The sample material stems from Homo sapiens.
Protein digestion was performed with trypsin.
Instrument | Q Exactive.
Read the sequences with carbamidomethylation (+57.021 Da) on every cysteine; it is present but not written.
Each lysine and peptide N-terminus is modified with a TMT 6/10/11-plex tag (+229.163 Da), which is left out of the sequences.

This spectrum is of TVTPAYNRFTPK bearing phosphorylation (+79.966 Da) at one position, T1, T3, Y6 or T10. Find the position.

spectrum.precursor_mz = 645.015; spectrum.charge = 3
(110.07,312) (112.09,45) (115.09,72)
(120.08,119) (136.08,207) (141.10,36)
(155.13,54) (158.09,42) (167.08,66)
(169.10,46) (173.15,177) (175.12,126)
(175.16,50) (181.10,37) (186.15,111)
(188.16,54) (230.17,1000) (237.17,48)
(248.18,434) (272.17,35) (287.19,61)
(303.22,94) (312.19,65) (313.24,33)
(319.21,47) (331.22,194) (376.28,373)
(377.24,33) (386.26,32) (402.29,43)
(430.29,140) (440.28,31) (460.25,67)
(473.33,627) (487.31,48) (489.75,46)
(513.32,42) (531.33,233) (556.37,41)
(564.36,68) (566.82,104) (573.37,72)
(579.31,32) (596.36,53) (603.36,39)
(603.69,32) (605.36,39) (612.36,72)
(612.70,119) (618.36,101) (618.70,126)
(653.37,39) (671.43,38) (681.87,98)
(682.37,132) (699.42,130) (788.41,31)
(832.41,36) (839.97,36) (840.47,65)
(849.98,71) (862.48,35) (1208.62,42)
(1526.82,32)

T10, not Y6, is consistent with b8++ at 566.82 and b6+ at 862.48. Evidence: b3+ at 531.33, b8++ at 566.82 and b5+ at 699.42. Fits T10. Does not fit T3. b1+ at 331.22, b2+ at 430.29 and b3+ at 531.33 can be explained by T10 but not by T1. The modification lies on T10, hence TVTPAYNRFT(+79.97)PK.

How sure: secure, 99%
Assigned peaks: R-NH3 immonium (112.09); F immonium (120.08); Y immonium (136.08); tag ion (230.17); y2++ (237.17); a1+ (303.22); b1+ (331.22); y1+ (376.28); a2+ (402.29); b2+ (430.29); y2+ (473.33); b3-H2O+ (513.32); b3+ (531.33); y3-H3PO4+ (556.37); b8++ (566.82); precursor-H3PO4+++ (612.36); precursor-H3PO4+++ iso1 (612.70); a5+ (671.43); b10-H3PO4++ (681.87); b10-H3PO4++ iso1 (682.37); b5+ (699.42); b6+ (862.48)